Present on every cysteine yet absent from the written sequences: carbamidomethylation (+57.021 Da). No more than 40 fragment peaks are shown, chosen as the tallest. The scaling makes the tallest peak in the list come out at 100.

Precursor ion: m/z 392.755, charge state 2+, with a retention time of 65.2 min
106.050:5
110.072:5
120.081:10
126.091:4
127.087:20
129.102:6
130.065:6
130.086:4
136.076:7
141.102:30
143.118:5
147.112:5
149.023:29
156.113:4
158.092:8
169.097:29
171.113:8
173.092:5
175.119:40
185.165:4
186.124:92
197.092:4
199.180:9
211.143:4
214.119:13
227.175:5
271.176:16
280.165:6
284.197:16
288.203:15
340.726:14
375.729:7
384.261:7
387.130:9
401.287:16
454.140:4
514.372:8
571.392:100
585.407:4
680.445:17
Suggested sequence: NVGLLLR (0.99)
Modifications: none; Theoretical neutral mass: 783.4967 Da; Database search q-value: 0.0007; Precursor neutral mass: 783.495 Da; Order not fixed by the main ion series: N1-V2
Identified fragments:
ion	m/z
y1	175.119
y2	288.203
y3	401.287
y4	514.372
y5	571.392
b2	214.119
y1-NH3	158.092
y2-NH3	271.176
y3-NH3	384.261
b2-NH3	197.092
a2	186.124
internal GL-CO	143.118
internal GL	171.113
internal LL-CO	199.180
internal LL	227.175
internal GLL	284.197

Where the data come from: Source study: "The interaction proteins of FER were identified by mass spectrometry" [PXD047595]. Organism: Arabidopsis thaliana. The peptides come from proteins digested with trypsin. Spectra were acquired by HCD fragmentation; the instrument was Q Exactive Plus.